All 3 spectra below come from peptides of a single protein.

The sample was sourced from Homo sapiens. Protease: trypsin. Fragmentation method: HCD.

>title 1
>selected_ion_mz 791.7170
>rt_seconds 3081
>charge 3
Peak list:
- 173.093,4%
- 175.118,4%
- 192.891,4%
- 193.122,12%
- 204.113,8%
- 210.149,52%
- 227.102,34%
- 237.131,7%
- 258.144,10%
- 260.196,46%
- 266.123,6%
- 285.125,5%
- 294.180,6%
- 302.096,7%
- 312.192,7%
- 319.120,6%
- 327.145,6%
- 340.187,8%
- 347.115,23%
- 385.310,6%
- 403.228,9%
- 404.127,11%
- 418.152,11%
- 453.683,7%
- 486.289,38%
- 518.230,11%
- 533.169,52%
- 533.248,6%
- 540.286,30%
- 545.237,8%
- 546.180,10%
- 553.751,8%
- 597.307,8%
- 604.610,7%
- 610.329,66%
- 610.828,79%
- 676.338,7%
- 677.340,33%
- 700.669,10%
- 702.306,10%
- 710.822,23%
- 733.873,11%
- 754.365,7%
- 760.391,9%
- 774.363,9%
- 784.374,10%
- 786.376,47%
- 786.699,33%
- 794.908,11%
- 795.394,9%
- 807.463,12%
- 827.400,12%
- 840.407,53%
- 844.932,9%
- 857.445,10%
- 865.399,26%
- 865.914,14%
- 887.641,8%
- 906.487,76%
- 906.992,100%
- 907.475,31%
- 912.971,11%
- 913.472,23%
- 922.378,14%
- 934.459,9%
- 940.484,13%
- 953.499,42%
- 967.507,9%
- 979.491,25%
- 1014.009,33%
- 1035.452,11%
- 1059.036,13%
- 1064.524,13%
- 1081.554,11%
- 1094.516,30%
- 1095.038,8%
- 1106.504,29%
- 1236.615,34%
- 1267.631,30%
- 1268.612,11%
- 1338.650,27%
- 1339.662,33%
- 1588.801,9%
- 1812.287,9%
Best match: WC(+57.02)AMHVHIAWQIYHHQQK
Match probability: 99%
Fragment annotation:
403.228	y3+
540.286	y4+
677.340	y5+
840.407	y6+
953.499	y7+
1081.554	y8+
1267.631	y9+
1338.650	y10+
1588.801	y12+
794.908	y12++
912.971	y14++
1014.009	y16++
676.338	y16+++
347.115	b2+
418.152	b3+
922.378	b7+
1035.452	b8+
518.230	b8++
1106.504	b9+
553.751	b9++
710.822	b11++
258.144	y2-NH3+
1064.524	y8-NH3+
702.306	b11-NH3++
319.120	a2+
913.472	y14++ M+1
1339.662	y10+ M+1

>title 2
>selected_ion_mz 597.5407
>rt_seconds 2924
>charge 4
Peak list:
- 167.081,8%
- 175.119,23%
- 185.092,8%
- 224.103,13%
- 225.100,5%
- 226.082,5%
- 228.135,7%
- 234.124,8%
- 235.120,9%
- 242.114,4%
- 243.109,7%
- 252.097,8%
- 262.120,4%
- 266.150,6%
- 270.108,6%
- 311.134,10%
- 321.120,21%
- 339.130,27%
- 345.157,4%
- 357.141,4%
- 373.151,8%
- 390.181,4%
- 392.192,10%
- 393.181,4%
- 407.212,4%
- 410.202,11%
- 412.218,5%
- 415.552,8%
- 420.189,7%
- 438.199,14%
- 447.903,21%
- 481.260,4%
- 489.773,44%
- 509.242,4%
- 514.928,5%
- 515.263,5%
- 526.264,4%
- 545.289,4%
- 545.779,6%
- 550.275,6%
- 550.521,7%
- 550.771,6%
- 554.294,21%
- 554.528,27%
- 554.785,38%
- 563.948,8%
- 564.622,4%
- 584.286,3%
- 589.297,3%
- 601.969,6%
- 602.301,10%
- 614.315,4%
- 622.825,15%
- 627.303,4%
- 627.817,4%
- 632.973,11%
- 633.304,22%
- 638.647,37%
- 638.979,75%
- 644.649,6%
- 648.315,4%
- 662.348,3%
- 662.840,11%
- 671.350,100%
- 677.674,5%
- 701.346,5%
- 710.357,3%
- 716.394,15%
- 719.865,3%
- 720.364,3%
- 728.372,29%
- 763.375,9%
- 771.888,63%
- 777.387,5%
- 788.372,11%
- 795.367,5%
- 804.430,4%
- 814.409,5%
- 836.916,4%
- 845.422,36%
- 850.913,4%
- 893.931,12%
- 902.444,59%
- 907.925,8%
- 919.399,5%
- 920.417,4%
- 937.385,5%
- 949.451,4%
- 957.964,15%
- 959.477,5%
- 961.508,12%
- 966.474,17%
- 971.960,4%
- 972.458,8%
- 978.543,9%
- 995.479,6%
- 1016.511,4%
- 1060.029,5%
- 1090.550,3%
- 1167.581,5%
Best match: DGPSVQNFSNPHEPWNRLHR
Match probability: 99%
Fragment annotation:
175.119	y1+
978.543	y7+
489.773	y7++
554.294	y8++
622.825	y9++
415.552	y9+++
671.350	y10++
447.903	y10+++
728.372	y11++
771.888	y12++
514.928	y12+++
845.422	y13++
563.948	y13+++
902.444	y14++
601.969	y14+++
966.474	y15++
644.649	y15+++
677.674	y16+++
554.528	y18++++
270.108	b3+
357.141	b4+
961.508	y7-NH3+
481.260	y7-NH3++
1090.550	y8-NH3+
545.289	y8-H2O++
545.779	y8-NH3++
614.315	y9-NH3++
662.348	y10-H2O++
662.840	y10-NH3++
719.865	y11-NH3++
763.375	y12-NH3++
836.916	y13-NH3++
893.931	y14-NH3++
957.964	y15-NH3++
252.097	b3-H2O+
339.130	b4-H2O+
438.199	b5-H2O+
242.114	a3+
167.081	int. PS-H2O
185.092	int. PS
228.135	int. VQ
234.124	int. NF-CO
235.120	int. PH
243.109	int. QN
262.120	int. NF
390.181	int. QNF
412.218	int. PSVQ
526.264	int. PSVQN
804.430	int. PWNRLH
515.263	y12+++ M+1
602.301	y14+++ M+1
720.364	y11-NH3++ M+1

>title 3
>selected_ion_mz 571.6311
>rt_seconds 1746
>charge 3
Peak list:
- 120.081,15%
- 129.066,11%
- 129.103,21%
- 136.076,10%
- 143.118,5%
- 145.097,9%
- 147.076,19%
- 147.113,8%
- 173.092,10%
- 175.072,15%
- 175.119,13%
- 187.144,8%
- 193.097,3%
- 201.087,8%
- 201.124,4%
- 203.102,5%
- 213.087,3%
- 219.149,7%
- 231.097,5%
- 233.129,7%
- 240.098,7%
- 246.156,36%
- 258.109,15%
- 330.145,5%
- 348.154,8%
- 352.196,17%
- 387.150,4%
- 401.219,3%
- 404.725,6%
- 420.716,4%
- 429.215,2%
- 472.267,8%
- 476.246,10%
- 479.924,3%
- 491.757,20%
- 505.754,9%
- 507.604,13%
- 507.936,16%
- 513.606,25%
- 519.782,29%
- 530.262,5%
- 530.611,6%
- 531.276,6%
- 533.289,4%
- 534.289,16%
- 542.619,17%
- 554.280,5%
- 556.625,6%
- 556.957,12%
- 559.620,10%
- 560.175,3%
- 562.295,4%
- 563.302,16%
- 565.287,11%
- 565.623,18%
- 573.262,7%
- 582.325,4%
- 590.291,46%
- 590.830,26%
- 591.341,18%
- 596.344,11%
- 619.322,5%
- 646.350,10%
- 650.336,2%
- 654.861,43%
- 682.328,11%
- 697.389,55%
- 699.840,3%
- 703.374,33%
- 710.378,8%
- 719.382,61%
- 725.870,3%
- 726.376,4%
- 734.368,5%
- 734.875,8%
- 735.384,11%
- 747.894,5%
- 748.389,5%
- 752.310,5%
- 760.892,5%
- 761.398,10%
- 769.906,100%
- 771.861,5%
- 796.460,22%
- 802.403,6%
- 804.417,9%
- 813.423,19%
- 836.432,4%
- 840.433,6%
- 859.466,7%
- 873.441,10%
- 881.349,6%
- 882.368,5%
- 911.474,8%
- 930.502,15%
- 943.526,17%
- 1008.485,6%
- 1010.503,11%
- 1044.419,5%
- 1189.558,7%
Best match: SSTEQIRAHLNTEAR
Match probability: 99%
Fragment annotation:
175.119	y1+
246.156	y2+
476.246	y4+
590.291	y5+
703.374	y6+
840.433	y7+
420.716	y7++
911.474	y8+
534.289	y9++
590.830	y10++
654.861	y11++
719.382	y12++
479.924	y12+++
769.906	y13++
513.606	y13+++
813.423	y14++
542.619	y14+++
175.072	b2+
802.403	b7+
873.441	b8+
1010.503	b9+
505.754	b9++
562.295	b10++
619.322	b11++
734.368	b13++
573.262	y5-NH3+
646.350	y11-NH3++
710.378	y12-H2O++
761.398	y13-NH3++
804.417	y14-H2O++
258.109	b3-H2O+
387.150	b4-H2O+
147.076	a2+
565.623	p-H2O+++
173.092	int. EA-CO
201.087	int. EA
203.102	int. TE-CO
213.087	int. TE-H2O
231.097	int. TE
734.875	b13++ M+1

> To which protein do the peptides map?
Autism susceptibility gene 2 protein (AUTS2, Q8WXX7).

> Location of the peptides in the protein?
WCAMHVHIAWQIYHHQQK (649-666), DGPSVQNFSNPHEPWNRLHR (779-798), SSTEQIRAHLNTEAR (871-885).

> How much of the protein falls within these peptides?
Coverage 4% (53/1259 residues).